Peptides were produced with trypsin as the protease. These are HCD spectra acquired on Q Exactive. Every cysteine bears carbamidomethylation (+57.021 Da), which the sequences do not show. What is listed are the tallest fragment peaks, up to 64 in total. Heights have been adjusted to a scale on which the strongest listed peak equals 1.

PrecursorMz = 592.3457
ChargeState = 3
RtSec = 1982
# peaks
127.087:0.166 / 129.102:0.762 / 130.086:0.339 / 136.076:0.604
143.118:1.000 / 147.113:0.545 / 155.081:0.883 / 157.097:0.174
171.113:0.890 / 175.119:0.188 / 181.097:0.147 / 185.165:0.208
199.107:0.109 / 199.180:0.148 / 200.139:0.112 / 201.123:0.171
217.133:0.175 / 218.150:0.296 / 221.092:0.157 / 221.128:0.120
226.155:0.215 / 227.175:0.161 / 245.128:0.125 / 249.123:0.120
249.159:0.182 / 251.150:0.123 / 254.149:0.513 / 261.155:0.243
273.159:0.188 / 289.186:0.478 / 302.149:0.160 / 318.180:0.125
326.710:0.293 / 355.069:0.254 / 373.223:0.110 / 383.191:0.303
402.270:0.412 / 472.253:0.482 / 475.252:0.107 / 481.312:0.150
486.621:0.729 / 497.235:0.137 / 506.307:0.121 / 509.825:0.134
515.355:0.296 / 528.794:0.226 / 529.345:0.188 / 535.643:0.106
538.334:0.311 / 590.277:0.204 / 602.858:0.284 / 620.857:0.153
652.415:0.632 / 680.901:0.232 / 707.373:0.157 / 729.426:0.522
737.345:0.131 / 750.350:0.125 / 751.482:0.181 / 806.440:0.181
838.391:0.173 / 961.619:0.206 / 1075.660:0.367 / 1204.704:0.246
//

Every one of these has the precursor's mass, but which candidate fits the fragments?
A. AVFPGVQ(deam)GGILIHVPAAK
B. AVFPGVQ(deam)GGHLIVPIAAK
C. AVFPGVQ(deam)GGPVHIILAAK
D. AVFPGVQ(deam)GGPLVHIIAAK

AVFPGVQ(deam)GGPLVHIIAAK, labeled D.

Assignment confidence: almost certain
Peak identities: 143.12: a2 | 171.11: b2 | 155.08: int PG | 129.10: y1-H2O | 486.62: y15+++ | 652.42: y6 | 147.11: y1 | 729.43: y15++ | 254.15: int PGV | 472.25: b5 | 289.19: y3 | 402.27: y4 | 1075.66: y11 | 130.09: y1-NH3 | 538.33: y11++ | 383.19: int PGVQ(deam) | 515.36: y5 | 218.15: y2 | 326.71: y6++ | 602.86: y12++ | 1204.70: y12 | 680.90: y14++ | 961.62: y9 | 751.48: y7 | 806.44: b17-NH3++ | 217.13: int FP-CO | 157.10: int GV | 201.12: y2-NH3 | 127.09: int PG-CO | 227.18: int II | 302.15: int FPG | 481.31: y9++ | 199.18: int II-CO | 497.24: int PGVQ(deam)GG | 509.83: y10++ | 245.13: int FP | 318.18: b3 | 251.15: int HI | 200.14: y2-H2O | 535.64: y16+++